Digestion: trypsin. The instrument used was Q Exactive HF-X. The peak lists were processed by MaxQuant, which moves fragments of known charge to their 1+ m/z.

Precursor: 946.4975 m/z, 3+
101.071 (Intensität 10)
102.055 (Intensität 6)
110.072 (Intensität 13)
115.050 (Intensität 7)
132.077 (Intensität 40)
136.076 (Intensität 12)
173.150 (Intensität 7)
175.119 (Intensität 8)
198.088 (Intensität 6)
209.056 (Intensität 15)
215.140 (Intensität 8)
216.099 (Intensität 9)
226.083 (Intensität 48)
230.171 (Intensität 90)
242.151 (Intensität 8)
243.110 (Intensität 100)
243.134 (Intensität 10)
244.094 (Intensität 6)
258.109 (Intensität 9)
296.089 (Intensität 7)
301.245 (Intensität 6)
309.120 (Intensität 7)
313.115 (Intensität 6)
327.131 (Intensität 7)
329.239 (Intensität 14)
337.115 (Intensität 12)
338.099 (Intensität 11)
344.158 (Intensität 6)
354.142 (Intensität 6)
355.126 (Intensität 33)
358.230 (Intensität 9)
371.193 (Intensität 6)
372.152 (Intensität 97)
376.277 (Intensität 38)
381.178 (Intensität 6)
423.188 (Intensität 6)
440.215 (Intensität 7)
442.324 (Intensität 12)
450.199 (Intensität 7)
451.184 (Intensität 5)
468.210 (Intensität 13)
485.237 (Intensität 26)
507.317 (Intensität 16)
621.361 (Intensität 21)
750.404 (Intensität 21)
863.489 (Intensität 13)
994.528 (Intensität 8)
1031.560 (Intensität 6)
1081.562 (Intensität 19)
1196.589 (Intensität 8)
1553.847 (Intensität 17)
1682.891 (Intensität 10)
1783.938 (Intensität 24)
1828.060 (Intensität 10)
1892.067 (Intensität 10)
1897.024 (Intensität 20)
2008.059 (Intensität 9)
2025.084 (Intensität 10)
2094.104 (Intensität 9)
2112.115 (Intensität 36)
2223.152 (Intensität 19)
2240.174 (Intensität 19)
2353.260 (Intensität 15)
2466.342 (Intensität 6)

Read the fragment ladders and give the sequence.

The neutral mass of the precursor (m/z 946.4975, 3+) is 2836.471 Da.

Beginning at water plus a proton (19.018), read the y ions from the C-terminus:
y1 376.277: +357.259 = K(+229.16)
y2 507.317: +131.040 = M
y3 621.361: +114.044 = N
y4 750.404: +129.043 = E
y5 863.489: +113.085 = L/I
y6 994.528: +131.039 = M
y7 1081.562: +87.034 = S
y8 1196.589: +115.027 = D
y9 1553.847: +357.258 = K(+229.16)
y10 1682.891: +129.044 = E
y11 1783.938: +101.047 = T
y12 1897.024: +113.086 = L/I
y13 2025.084: +128.060 = Q
y14 2112.115: +87.031 = S
y15 2240.174: +128.059 = Q
y16 2353.260: +113.086 = L/I
y17 2466.342: +113.082 = L/I
The whole peptide (MH+) lies 371.14 above the last y ion, matching an unread stretch

Series: b; read from: N-terminus; start: a proton (1.007):
b2 243.110: +242.103 = a gap that may be N + Q (this step gives no order)
b3 372.152: +129.042 = E
b4 485.237: +113.085 = L/I

Result: [242.103]ELLQSQLTEK(+229.16)DSMLENMK(+229.16), incomplete where a mass is shown. Any L could be I.

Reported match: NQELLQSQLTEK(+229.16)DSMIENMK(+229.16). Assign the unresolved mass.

The gap of 242.103 is NQ, calculated 242.102.
Its calculated mass is 2836.472 Da, and the precursor gives 2836.471.

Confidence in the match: 0.99
Fragment assignments: {"b2": 243.11, "b3": 372.15, "intact tag": 230.17, "b2-NH3": 226.08, "y1": 376.28, "y14": 2112.12, "b3-NH3": 355.13, "b4": 485.24, "y11": 1783.94, "y4": 750.40, "y3": 621.36, "y12": 1897.02, "y15": 2240.17, "y7": 1081.56, "y15-NH3": 2223.15, "y9": 1553.85, "y2": 507.32, "y16": 2353.26, "y5": 863.49, "b4-NH3": 468.21, "y10": 1682.89, "y13": 2025.08, "immonium Q": 101.07, "int. EL": 243.13, "y13-NH3": 2008.06, "int. QS": 216.10, "int. QE": 258.11, "y14-H2O": 2094.10, "y8": 1196.59, "int. LQ": 242.15, "y6": 994.53, "int. LT": 215.14, "int. QS-H2O": 198.09, "b3-H2O": 354.14, "a3": 344.16, "int. QEL": 371.19, "y17": 2466.34, "immonium E": 102.06, "int. EN": 244.09}